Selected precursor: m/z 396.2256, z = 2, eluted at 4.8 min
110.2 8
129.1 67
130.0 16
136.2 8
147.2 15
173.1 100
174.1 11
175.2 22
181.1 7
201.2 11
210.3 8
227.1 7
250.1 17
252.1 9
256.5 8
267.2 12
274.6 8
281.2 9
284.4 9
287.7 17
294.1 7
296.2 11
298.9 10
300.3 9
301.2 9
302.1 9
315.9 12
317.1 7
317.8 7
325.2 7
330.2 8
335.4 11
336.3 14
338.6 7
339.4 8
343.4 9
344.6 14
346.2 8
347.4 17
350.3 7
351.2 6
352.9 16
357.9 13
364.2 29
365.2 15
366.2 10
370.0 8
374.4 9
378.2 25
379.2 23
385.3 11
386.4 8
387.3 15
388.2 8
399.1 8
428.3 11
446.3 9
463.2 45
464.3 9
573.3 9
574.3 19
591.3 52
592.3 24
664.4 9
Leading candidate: SLKVNCK (prob. 99%)
Modified residues: none
Matched intensity: 48%
Organism: Homo sapiens
Observed mass: 790.437 Da
Order not fixed by the main ion series: none
Ions assigned: y1 = 147.2, y2 = 250.1, y3 = 364.2, y4 = 463.2, y5 = 591.3, y5^2+ = 296.2, y6^2+ = 352.9, b2 = 201.2, b4 = 428.3, y1-H2O = 129.1, y3-H2O = 346.2, y5-NH3 = 574.3, a2 = 173.1, a3 = 301.2, parent-H2O^2+ = 387.3, y4 M+1 = 464.3, y5 M+1 = 592.3

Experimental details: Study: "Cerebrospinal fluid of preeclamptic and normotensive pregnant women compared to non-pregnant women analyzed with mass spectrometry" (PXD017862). Source organism: Homo sapiens. Conditions of this sample: material: cerebrospinal fluid. Protein digestion was performed with trypsin. MS2 spectra: HCD, acquired on Orbitrap Fusion Lumos. The fragment scans are low resolution (about ±0.5 m/z).